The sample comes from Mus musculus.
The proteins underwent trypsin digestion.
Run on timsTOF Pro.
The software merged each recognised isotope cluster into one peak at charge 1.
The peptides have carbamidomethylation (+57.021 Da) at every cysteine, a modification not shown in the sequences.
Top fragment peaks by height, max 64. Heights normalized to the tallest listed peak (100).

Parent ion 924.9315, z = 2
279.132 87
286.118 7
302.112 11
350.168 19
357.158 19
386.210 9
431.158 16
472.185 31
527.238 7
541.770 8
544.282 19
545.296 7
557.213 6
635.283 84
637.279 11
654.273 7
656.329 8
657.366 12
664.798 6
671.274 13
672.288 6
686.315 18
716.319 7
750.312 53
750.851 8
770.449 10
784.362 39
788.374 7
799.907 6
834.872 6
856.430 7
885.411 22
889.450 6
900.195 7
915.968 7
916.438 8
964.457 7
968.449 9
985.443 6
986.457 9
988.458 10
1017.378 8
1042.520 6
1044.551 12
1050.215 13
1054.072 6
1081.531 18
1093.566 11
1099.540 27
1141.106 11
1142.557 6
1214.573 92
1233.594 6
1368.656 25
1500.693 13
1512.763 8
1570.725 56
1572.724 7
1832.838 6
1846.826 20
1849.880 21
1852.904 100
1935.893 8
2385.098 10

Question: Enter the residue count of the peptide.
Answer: The peptide has 17 residues.

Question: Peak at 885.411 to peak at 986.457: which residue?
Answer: The gap comes to 101.046. The residue that fits is threonine (T), residue mass 101.048.

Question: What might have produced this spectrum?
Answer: HSVESMITTLDPGMAPY
Reliability: 0.99
Competing matches: none found

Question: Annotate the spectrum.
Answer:
mz,ion
1214.57,b11
279.13,y2
635.28,y6
1570.73,b15
750.31,y7
784.36,b7
1099.54,b10
1368.66,b13
885.41,b8
357.16,internal PGMA
350.17,y3
1081.53,b10-H2O
671.27,b6
986.46,b9
968.45,b9-H2O
964.46,y9